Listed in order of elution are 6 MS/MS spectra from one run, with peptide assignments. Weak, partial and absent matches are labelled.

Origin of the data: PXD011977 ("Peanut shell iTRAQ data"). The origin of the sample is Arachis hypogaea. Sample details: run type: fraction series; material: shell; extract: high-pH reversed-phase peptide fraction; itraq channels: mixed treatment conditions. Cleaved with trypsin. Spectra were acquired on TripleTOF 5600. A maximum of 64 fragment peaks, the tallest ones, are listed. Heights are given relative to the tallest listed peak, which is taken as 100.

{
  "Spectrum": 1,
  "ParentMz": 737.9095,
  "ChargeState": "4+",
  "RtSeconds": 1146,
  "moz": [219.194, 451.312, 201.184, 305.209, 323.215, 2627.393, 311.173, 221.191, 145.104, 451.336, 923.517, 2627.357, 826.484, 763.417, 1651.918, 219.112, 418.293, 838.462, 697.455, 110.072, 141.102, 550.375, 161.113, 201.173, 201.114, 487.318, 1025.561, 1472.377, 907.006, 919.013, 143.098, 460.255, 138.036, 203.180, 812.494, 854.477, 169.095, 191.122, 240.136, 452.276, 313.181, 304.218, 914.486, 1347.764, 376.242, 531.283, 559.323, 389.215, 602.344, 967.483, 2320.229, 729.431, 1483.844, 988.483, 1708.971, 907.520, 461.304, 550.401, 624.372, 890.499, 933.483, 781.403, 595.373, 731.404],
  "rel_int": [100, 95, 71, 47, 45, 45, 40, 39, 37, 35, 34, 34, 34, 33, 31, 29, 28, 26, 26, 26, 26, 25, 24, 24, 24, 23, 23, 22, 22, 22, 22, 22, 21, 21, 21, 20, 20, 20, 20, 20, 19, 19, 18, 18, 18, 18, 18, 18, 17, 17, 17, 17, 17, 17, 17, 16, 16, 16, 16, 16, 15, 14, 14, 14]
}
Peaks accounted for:
| m/z | ion |
|---|---|
| 219.112 | b(2) |
| 305.209 | tag ion |
| 389.215 | b(4) |
| 451.312 | y(1) |
| 460.255 | b(5) |
| 559.323 | b(6) |
| 826.484 | y(10)++ |
| 838.462 | y(4) |
| 890.499 | y(12)++ |
| 919.013 | y(13)++ |
| 1483.844 | y(8) |
| 1651.918 | y(10) |
Plausible peptides:
1) FAVAAVAAPAAATGGAPAAAAK[iTRAQ8plex]EEEK[iTRAQ8plex] [very likely, 90%]
Modifications: an iTRAQ 8-plex tag on K22 and an iTRAQ 8-plex tag on K26
Measured neutral mass: 2947.609 Da
Order not fixed by the main ion series: F1-A2, V3-A4, A7-T13, G15-A16, P17-A18, A19-K22

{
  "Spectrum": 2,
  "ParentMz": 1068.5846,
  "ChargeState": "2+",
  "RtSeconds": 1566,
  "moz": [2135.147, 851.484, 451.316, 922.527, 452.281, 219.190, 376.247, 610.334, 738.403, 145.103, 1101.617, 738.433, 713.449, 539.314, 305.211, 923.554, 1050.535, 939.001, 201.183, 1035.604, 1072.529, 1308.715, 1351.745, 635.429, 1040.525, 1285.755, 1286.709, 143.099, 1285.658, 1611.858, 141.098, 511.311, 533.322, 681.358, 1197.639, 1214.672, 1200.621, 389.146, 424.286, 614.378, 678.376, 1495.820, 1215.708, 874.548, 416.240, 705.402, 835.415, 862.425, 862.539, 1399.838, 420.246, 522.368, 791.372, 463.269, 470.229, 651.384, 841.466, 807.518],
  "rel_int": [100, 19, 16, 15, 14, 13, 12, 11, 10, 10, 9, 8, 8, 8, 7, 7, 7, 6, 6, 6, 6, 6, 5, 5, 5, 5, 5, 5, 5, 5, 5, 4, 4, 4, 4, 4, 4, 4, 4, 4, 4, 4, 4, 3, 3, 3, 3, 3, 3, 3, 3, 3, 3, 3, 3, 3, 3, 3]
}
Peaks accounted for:
| m/z | ion |
|---|---|
| 305.211 | tag ion |
| 376.247 | b(1) |
| 451.316 | y(1) |
| 511.311 | a(2) |
| 539.314 | b(2) |
| 614.378 | y(2) |
| 713.449 | y(3) |
| 738.403 | b(4) |
| 851.484 | b(5) |
| 922.527 | b(6) |
| 1035.604 | b(7) |
| 1197.639 | y(8)-NH3 |
| 1214.672 | y(8) |
| 1308.715 | b(10) |
Plausible peptides:
1) [iTRAQ8plex]-AYAQIAIGTDDVYK[iTRAQ8plex] [near certain, 99%]
Modifications: an iTRAQ 8-plex tag on the N-terminus and an iTRAQ 8-plex tag on K14
Measured neutral mass: 2135.155 Da
Order not fixed by the main ion series: A3-Q4, G8-D10

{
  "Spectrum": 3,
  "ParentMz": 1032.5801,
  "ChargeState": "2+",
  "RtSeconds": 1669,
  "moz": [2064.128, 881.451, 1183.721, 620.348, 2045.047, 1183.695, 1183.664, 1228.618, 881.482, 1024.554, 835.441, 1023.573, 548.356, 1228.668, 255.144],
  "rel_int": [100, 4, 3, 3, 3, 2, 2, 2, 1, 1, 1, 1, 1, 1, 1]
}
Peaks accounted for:
| m/z | ion |
|---|---|
| 255.144 | y(2)-NH3 |
| 881.451 | y(7) |
| 1023.573 | precursor-H2O++ |
| 1183.721 | b(9) |
Plausible peptides:
1) [iTRAQ8plex]-LARPVLGGN[Deamidated]TTFPYPR [toss-up, 55%]
Measured neutral mass: 2063.146 Da

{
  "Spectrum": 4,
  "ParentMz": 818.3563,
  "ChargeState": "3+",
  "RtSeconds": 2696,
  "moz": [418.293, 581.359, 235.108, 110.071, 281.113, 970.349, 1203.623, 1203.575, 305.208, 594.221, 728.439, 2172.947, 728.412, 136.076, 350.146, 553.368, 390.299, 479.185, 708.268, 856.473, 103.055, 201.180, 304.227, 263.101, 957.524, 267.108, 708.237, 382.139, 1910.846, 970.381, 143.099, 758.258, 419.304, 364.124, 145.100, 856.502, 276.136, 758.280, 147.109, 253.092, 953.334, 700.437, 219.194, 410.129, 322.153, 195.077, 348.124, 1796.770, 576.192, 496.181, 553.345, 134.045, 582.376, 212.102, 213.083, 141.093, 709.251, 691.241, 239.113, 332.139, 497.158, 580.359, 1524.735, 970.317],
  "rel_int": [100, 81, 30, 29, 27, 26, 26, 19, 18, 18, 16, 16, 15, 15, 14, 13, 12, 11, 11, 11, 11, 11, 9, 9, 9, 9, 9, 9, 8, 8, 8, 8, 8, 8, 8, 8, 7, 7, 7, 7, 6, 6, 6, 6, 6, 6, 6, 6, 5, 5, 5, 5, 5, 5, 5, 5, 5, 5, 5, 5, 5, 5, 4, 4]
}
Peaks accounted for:
| m/z | ion |
|---|---|
| 110.071 | Imm-H |
| 134.045 | y(1) |
| 136.076 | Imm-Y |
| 239.113 | HE-CO internal |
| 253.092 | DH internal |
| 263.101 | y(2)-H2O |
| 267.108 | HE internal |
| 276.136 | FQ internal |
| 281.113 | y(2) |
| 348.124 | TMD internal |
| 350.146 | PDH internal |
| 390.299 | a(1) |
| 418.293 | b(1) |
| 479.185 | PDHE internal |
| 496.181 | HEDN internal |
| 497.158 | DHED internal |
| 553.368 | a(2) |
| 581.359 | b(2) |
| 700.437 | a(3) |
| 728.439 | b(3) |
| 856.473 | b(4) |
| 957.524 | b(5) |
| 1203.623 | b(7) |
| 1910.846 | b(13) |
| 2172.947 | b(15) |
Plausible peptides:
1) [iTRAQ8plex]-LYFQTMDPDHEDNFDFD [near certain, 99%]
Modifications: an iTRAQ 8-plex tag on the N-terminus
Measured neutral mass: 2452.047 Da
Order not fixed by the main ion series: M6-D7, P8-N13, F14-D15

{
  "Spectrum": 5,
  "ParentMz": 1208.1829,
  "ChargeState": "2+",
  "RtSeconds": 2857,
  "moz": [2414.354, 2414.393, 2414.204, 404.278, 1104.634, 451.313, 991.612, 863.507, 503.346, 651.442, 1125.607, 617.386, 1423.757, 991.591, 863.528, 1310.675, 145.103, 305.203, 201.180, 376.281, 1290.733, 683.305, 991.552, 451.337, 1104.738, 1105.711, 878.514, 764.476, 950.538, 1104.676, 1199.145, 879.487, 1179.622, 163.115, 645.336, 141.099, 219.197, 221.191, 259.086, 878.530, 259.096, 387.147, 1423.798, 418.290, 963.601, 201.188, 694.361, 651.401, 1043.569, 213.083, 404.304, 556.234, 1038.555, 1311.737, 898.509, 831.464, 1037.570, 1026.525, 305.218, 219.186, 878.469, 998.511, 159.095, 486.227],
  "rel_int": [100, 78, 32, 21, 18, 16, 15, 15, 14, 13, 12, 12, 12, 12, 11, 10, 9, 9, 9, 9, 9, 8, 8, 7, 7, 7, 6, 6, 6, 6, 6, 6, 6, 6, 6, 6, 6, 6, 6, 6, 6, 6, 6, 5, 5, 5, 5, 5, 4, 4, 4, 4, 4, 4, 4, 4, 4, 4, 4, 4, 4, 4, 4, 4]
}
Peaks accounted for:
| m/z | ion |
|---|---|
| 376.281 | a(1) |
| 387.147 | SSPD internal |
| 404.278 | b(1) |
| 451.313 | y(1) |
| 503.346 | b(2) |
| 617.386 | b(3) |
| 651.442 | y(3) |
| 863.507 | y(5) |
| 878.514 | b(5) |
| 950.538 | y(6) |
| 991.591 | b(6) |
| 1037.570 | y(7) |
| 1104.676 | b(7) |
| 1199.145 | precursor-NH3++ |
| 1290.733 | b(8) |
| 1310.675 | y(9) |
| 1423.757 | y(10) |
Plausible peptides:
1) [iTRAQ8plex]-VVNFNIIWSSSPDSLK[iTRAQ8plex] as its M+1 isotope [near certain, 99%]
Modifications: an iTRAQ 8-plex tag on the N-terminus and an iTRAQ 8-plex tag on K16
Measured neutral mass: 2414.351 Da (M+1 peak)
Order not fixed by the main ion series: F4-N5, P12-D13, S14-L15

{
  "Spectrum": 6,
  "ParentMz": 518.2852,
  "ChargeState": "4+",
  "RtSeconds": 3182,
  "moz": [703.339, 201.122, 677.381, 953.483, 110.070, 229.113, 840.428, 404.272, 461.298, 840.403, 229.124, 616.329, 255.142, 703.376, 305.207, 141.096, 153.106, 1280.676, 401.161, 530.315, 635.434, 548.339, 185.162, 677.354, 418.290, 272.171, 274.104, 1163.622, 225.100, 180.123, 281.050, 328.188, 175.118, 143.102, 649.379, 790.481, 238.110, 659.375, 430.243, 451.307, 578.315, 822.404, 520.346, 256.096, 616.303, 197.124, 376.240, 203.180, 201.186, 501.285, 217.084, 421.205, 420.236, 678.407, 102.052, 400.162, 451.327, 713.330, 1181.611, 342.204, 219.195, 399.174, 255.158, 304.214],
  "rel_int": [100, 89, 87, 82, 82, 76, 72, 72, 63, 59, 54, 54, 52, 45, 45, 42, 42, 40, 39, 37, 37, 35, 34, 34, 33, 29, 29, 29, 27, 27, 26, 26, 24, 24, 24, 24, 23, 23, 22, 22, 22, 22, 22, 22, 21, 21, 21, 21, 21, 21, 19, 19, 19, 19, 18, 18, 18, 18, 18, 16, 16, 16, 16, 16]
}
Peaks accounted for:
| m/z | ion |
|---|---|
| 110.070 | Imm-H |
| 175.118 | y(1) |
| 255.142 | y(2)-NH3 |
| 272.171 | y(2) |
| 274.104 | GSE internal |
| 328.188 | VEV internal |
| 342.204 | EIV internal |
| 430.243 | y(4) |
| 461.298 | b(2) |
| 520.346 | a(3) |
| 530.315 | b(3)-H2O |
| 548.339 | b(3) |
| 616.329 | y(5) |
| 649.379 | a(4) |
| 659.375 | b(4)-H2O |
| 677.381 | b(4) |
| 703.339 | y(6) |
| 822.404 | y(7)-H2O |
| 840.403 | y(7) |
| 953.483 | y(8) |
| 1181.611 | y(10) |
| 1280.676 | y(11) |
Plausible peptides:
1) [iTRAQ8plex]-VGSEIVEVIHSWSAPR [near certain, 99%]
Modifications: an iTRAQ 8-plex tag on the N-terminus
Measured neutral mass: 2069.112 Da
Order not fixed by the main ion series: V1-G2, E7-V8, S13-A14